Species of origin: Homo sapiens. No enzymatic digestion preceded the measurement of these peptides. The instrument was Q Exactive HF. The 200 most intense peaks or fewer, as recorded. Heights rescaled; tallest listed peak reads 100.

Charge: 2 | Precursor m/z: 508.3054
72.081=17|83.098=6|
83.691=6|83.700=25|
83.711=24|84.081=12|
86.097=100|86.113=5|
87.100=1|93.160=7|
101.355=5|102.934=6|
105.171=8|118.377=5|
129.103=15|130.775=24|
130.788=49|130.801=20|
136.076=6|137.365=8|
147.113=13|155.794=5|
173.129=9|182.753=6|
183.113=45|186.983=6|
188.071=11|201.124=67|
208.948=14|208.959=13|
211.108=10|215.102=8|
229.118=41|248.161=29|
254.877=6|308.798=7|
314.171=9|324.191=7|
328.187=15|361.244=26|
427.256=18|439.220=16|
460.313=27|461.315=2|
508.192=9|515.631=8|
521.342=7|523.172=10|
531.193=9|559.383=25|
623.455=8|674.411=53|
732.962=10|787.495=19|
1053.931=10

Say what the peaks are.
y1 147.113
y2 248.161
y3 361.244
y4 460.313
y5 559.383
y6 674.411
y7 787.495
b2 229.118
y1-H2O 129.103
b2-H2O 211.108
b3-H2O 324.191
b4-H2O 439.220
a2 201.124
int. DV 215.102
int. DVV 314.171
int. VLD 328.187
int. VLDV 427.256
imm(V) 72.081
imm(K-NH3) 84.081
imm(L/I) 86.097
imm(L/I) M+1 87.100
y4 M+1 461.315

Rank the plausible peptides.
EVLDVVITK (secure, 99%)

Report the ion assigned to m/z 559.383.
Ion: y5. m/z: 559.383. Corresponds to the last 5 residues (VVITK), charge 1+.

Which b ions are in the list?
b2.